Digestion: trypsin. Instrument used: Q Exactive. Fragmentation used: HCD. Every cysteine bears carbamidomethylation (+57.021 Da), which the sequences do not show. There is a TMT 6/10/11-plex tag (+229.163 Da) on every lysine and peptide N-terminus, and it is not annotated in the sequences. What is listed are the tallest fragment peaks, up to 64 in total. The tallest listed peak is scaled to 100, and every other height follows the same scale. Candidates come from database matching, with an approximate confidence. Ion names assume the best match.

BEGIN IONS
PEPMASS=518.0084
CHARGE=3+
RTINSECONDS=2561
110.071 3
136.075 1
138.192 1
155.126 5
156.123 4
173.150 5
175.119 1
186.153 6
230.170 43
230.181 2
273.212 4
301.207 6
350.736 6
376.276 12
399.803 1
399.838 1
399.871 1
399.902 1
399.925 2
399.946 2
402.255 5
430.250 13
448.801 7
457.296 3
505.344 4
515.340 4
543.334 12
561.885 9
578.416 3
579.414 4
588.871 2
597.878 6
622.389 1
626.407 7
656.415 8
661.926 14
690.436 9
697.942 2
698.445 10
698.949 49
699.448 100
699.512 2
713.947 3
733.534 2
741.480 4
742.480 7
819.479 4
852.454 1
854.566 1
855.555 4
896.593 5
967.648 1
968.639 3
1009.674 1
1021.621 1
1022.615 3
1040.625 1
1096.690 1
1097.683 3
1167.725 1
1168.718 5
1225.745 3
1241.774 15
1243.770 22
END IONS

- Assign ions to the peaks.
  136.075 (immonium Y) | 230.170 (cleaved tag) | 273.212 (a1) | 301.207 (b1) | 376.276 (y1) | 402.255 (a2) | 430.250 (b2) | 448.801 (y3++) | 505.344 (y4++) | 515.340 (a3) | 543.334 (b3) | 561.885 (y5++) | 588.871 (b6++) | 626.407 (y6++) | 656.415 (b4) | 733.534 (y2) | 819.479 (b5) | 896.593 (y3) | 1009.674 (y4)

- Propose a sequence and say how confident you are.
  AELLYKK
Confidence: 99%
Not ruled out: none close